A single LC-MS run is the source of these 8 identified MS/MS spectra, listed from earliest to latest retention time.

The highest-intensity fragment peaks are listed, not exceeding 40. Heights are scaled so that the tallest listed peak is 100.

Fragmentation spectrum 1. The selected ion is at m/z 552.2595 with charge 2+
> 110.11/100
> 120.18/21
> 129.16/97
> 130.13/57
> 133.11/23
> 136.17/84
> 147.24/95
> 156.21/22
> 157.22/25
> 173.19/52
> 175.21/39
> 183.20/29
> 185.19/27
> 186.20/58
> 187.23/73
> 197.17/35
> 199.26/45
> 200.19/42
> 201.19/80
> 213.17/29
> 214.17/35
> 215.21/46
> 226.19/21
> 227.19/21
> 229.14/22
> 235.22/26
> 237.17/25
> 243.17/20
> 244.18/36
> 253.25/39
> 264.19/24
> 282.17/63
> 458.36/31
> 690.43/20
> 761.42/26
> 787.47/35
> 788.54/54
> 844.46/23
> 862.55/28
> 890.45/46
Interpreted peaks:
ion	m/z
y1	147.24
b3	282.17
b8	844.46
y1-H2O	129.16
y2-NH3	243.17
b3-H2O	264.19
immonium H	110.11
immonium F	120.18
Sequence: SGHFDADNIK
Estimated probability: 0.90
Calculated mass: 1102.5043 Da
Precursor mass error: +0.1 ppm
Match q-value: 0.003
Precursor neutral mass: 1102.504 Da

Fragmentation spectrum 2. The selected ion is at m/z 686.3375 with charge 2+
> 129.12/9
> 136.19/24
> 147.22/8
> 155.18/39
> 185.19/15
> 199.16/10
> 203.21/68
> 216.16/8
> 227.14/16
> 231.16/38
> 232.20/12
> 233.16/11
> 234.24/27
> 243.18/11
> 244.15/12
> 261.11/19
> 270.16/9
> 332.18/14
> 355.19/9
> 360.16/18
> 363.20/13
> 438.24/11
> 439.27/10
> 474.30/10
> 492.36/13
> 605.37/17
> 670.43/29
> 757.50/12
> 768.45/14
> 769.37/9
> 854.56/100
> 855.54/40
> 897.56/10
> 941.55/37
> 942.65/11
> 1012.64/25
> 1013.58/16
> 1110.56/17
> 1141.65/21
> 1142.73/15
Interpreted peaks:
ion	m/z
y2	232.20
y6	670.43
y7	757.50
y8	854.56
y9	941.55
y10	1012.64
y11	1141.65
b2	231.16
b3	360.16
a2	203.21
a3	332.18
y8 iso1	855.54
y9 iso1	942.65
y10 iso1	1013.58
y11 iso1	1142.73
Sequence: VMEASPSPQNVGR
Estimated probability: 0.99
Calculated mass: 1370.6612 Da
Precursor mass error: -0.6 ppm
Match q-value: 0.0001
Precursor neutral mass: 1370.660 Da

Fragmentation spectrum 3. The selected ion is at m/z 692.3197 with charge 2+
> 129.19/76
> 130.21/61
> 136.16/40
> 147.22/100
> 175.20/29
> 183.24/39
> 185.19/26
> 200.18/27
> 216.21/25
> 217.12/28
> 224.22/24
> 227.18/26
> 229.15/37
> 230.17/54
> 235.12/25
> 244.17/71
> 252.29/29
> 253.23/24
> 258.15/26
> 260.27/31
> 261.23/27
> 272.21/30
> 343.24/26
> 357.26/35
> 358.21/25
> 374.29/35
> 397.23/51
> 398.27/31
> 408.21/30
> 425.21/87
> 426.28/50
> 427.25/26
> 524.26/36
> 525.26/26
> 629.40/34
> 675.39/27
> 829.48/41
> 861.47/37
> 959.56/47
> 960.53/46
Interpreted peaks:
ion	m/z
y1	147.22
y2	260.27
y3	374.29
y8	959.56
b3	425.21
b4	524.26
y1-H2O	129.19
b3-NH3	408.21
a3	397.23
Sequence: [Acetyl]-MNHVNDQENLK
Estimated probability: 0.99
Calculated mass: 1382.6249 Da
Precursor mass error: -0.0 ppm
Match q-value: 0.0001
Precursor neutral mass: 1382.625 Da

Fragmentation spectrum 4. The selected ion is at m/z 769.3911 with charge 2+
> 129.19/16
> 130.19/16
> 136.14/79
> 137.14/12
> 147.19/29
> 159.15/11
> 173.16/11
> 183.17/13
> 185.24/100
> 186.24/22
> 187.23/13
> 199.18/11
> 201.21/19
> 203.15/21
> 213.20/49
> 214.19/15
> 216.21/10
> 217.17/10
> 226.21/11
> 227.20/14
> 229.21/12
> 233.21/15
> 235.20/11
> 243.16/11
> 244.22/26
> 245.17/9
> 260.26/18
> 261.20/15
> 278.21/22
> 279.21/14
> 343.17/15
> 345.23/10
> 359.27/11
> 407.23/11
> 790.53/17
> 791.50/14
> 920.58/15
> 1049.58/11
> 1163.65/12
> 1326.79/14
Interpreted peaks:
ion	m/z
y1	147.19
y2	260.26
y3	359.27
y7	790.53
b2	213.20
y1-H2O	129.19
y1-NH3	130.19
y2-NH3	243.16
a2	185.24
immonium Y	136.14
Sequence: LVYNEESTNEVIK
Estimated probability: 0.90
Calculated mass: 1536.7672 Da
Precursor mass error: +0.3 ppm
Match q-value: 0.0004
Precursor neutral mass: 1536.768 Da

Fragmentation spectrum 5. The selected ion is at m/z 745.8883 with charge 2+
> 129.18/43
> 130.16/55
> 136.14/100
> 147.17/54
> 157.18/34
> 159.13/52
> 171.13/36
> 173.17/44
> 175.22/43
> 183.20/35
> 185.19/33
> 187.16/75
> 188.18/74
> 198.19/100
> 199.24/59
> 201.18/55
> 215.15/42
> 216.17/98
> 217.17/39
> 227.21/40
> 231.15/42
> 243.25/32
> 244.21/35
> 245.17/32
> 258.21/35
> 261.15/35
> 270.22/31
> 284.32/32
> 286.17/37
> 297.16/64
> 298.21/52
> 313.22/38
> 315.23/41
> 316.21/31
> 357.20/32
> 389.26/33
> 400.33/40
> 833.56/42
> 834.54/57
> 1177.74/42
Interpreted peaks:
ion	m/z
y1	147.17
y3	389.26
y8	833.56
b2	216.17
b3	315.23
y1-H2O	129.18
b2-H2O	198.19
b3-H2O	297.16
Sequence: NTVTEISGATQLEK
Estimated probability: 0.90
Calculated mass: 1489.7624 Da
Precursor mass error: -0.2 ppm
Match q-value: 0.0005
Precursor neutral mass: 1489.762 Da

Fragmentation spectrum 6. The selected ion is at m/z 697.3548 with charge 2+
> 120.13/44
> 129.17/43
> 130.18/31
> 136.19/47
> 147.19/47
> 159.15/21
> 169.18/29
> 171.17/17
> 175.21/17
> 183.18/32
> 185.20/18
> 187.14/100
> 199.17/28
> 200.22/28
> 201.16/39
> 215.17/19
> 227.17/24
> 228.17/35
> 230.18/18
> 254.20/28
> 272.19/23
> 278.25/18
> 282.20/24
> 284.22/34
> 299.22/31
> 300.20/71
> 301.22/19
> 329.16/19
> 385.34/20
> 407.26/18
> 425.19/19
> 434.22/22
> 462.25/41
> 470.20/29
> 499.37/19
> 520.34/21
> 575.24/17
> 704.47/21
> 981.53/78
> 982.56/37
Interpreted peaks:
ion	m/z
y1	147.19
y2	278.25
y3	407.26
y4	520.34
y8	981.53
b2	187.14
b3	300.20
y1-H2O	129.17
b2-H2O	169.18
b3-H2O	282.20
a2	159.15
a3	272.19
a4	385.34
immonium Y	136.19
y8 iso1	982.56
Sequence: EGLIPSNYIEMK
Estimated probability: 0.99
Calculated mass: 1392.6959 Da
Precursor mass error: -0.6 ppm
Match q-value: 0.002
Precursor neutral mass: 1392.695 Da

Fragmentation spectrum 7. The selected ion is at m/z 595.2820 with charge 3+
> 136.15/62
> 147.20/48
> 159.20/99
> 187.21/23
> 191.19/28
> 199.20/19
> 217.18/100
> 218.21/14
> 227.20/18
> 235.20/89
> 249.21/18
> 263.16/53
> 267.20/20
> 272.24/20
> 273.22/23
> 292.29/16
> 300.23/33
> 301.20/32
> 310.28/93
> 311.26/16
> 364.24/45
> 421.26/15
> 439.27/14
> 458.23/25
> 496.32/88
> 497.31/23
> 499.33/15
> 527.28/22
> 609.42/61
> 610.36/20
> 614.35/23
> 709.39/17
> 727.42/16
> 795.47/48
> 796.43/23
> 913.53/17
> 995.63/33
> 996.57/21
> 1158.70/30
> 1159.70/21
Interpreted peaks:
ion	m/z
y1	147.20
y2	310.28
y3	439.27
y4	496.32
y5	609.42
y6	795.47
y8	995.63
y9	1158.70
b2	263.16
y2-H2O	292.29
y3-H2O	421.26
a2	235.20
immonium Y	136.15
immonium W	159.20
y4 iso1	497.31
y5 iso1	610.36
y6 iso1	796.43
y8 iso1	996.57
y9 iso1	1159.70
Sequence: FDPEHYSIWLGEYK
Estimated probability: 0.99
Calculated mass: 1782.8253 Da
Precursor mass error: -0.7 ppm
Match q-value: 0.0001
Precursor neutral mass: 1782.824 Da

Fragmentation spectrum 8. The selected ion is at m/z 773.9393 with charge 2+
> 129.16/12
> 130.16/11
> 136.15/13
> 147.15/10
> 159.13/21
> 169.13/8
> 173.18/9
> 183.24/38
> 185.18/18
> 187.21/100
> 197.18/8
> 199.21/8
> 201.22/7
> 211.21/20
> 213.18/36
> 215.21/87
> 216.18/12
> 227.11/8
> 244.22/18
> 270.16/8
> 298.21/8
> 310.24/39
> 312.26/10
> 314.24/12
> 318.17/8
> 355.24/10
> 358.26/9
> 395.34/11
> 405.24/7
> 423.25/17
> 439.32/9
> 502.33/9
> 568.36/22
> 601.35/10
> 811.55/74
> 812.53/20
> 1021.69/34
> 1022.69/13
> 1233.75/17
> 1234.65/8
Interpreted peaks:
ion	m/z
y1	147.15
y2	244.22
y4	502.33
y5	601.35
y7	811.55
y9	1021.69
y11	1233.75
b2	215.21
b3	314.24
y1-H2O	129.16
y2-NH3	227.11
y3-H2O	355.24
b2-H2O	197.18
a2	187.21
y7 iso1	812.53
y9 iso1	1022.69
y11 iso1	1234.65
Sequence: TIVPDPIPIVEEPK
Estimated probability: 0.99
Calculated mass: 1545.8654 Da
Precursor mass error: -0.9 ppm
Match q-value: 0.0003
Precursor neutral mass: 1545.864 Da

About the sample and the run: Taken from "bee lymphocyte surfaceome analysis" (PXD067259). Taxon: Apis mellifera. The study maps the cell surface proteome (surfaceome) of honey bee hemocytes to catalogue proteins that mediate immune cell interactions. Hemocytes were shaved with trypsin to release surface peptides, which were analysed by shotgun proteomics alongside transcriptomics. Recorded for this sample: material: hemocytes; extract: cell-surface tryptic shaving peptides. Enzyme used for proteolysis: trypsin. Spectra were acquired by HCD fragmentation; the instrument was Orbitrap Exploris 240. Fragment tolerance: 0.5 m/z.